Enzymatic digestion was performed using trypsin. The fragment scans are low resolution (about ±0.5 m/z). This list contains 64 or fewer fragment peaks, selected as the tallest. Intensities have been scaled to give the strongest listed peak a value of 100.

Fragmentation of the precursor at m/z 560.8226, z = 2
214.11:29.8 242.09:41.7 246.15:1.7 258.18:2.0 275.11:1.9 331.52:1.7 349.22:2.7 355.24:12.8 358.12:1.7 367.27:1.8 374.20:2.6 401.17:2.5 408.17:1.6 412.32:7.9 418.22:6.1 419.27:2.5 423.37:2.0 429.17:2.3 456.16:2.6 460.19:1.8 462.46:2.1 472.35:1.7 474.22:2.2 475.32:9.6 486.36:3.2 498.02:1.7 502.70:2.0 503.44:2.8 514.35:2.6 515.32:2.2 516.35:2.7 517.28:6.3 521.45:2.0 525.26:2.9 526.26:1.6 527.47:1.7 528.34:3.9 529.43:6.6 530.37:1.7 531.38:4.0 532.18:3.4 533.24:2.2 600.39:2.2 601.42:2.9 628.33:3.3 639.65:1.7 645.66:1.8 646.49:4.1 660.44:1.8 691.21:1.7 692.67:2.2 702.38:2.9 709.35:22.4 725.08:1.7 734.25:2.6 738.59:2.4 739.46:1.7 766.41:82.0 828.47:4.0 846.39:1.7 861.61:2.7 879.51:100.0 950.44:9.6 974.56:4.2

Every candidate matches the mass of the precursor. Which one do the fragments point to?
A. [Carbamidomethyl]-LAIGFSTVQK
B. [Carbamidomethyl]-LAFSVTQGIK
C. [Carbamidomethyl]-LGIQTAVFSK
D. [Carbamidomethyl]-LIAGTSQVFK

Choice A, [Carbamidomethyl]-LAIGFSTVQK.

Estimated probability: 85%
Assigned peaks: a2 at 214.11 | b2 at 242.09 | y2-NH3 at 258.18 | b3 at 355.24 | y3 at 374.20 | b4 at 412.32 | y4 at 475.32 | a5 at 531.38 | b6-H2O at 628.33 | b6 at 646.49 | y6 at 709.35 | y7 at 766.41 | b8-H2O at 828.47 | y8 at 879.51 | y9 at 950.44 | b9 at 974.56